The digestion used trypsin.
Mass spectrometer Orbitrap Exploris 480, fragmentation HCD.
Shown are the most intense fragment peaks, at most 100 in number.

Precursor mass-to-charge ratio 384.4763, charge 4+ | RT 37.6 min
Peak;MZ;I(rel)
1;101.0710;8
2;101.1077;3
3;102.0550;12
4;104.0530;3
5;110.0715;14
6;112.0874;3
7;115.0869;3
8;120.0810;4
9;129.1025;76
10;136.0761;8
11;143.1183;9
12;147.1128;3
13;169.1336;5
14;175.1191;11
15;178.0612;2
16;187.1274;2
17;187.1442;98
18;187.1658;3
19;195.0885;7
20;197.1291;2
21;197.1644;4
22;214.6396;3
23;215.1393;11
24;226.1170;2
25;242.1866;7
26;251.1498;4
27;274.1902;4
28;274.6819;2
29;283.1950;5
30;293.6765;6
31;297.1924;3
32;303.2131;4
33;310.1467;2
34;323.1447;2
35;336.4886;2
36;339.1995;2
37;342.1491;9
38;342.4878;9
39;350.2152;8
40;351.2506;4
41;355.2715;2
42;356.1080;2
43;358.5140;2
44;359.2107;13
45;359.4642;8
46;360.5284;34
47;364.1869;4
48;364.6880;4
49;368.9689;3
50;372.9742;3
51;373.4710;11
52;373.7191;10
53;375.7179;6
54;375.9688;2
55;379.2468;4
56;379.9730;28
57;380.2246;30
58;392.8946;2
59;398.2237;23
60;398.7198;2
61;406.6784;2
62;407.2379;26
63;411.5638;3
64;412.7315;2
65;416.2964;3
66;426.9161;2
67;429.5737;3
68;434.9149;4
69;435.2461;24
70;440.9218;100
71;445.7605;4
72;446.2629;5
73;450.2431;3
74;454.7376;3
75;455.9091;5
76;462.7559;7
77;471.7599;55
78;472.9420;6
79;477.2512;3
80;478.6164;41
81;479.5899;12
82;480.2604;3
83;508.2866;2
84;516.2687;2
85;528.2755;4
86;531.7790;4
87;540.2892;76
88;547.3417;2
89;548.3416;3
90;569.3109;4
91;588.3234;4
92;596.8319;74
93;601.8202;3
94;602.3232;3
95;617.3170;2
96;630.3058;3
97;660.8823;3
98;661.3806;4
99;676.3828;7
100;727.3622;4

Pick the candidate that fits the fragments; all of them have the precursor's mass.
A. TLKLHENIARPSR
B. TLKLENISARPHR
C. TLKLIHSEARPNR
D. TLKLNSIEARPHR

Which one? A, TLKLHENIARPSR.

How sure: 99%
Peak labels: 175.1191 [y1]; 293.6765 [y5^2]; 350.2152 [y6^2]; 407.2379 [y7^2]; 471.7599 [y8^2]; 540.2892 [y9^2]; 360.5284 [y9^3]; 596.8319 [y10^2]; 398.2237 [y10^3]; 660.8823 [y11^2]; 440.9218 [y11^3]; 478.6164 [y12^3]; 215.1393 [b2]; 297.1924 [b5^2]; 569.3109 [y5-NH3]; 462.7559 [y8-H2O^2]; 531.7790 [y9-NH3^2]; 588.3234 [y10-NH3^2]; 197.1291 [b2-H2O]; 187.1442 [a2]; 379.9730 [precursor-H2O^4]; 242.1866 [int. LK]; 251.1498 [int. LH]; 355.2715 [int. LKL]; 379.2468 [int. KLH]; 508.2866 [int. KLHE]; 101.1077 [imm(K)]; 102.0550 [imm(E)]; 110.0715 [imm(H)]; 112.0874 [imm(R-NH3)]; 380.2246 [precursor-H2O^4 13C]; 661.3806 [y11^2 13C]